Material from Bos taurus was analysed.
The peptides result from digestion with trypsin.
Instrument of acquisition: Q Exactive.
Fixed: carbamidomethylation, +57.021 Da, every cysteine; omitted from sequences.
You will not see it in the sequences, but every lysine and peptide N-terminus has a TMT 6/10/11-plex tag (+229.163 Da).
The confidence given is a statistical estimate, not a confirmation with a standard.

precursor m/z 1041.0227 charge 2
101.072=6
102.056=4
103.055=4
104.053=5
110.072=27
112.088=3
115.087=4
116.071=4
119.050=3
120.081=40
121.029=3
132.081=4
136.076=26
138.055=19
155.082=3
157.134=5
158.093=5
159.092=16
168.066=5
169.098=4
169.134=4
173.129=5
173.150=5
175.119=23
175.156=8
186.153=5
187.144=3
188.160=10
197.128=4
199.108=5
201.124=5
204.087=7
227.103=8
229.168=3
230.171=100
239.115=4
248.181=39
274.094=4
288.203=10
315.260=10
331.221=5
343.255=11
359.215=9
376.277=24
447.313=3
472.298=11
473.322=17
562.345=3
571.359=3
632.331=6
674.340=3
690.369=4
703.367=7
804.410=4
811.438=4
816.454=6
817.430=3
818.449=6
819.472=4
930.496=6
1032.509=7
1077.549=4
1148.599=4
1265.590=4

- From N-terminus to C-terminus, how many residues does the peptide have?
  The peptide is 16 residues long.

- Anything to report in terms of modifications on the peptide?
  No reportable modification.

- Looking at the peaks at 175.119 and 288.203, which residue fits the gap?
  The gap equals 113.084 and corresponds to leucine or isoleucine (L/I), which has a residue mass of 113.084.

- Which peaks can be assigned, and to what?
  y1 (175.119) | y2 (288.203) | y6 (674.340) | y11 (1265.590) | b1 (343.255) | b2 (472.298) | b3 (632.331) | b4 (703.367) | b5 (816.454) | b6 (930.496) | b7 (1077.549) | b8 (1148.599) | y1-NH3 (158.093) | a1 (315.260) | precursor-NH3++ (1032.509) | Imm-Q (101.072) | Imm-E (102.056) | Imm-M (104.053) | Imm-R-NH3 (112.088) | Imm-F (120.081) | intact tag (230.171)

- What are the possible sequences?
  #1 IECALNFAMQGAEEIR, 0.99

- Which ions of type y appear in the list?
  y1, y2, y6 and y11.

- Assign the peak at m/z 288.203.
  The ion y2 gives the peak at m/z 288.203; it corresponds to the last 2 residues (IR), charge 1+.

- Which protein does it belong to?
  Coagulation factor XIII B chain (F13B, Q2TBQ1), residues 300 to 315.

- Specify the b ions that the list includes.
  b1, b2, b3, b4, b5, b6, b7 and b8.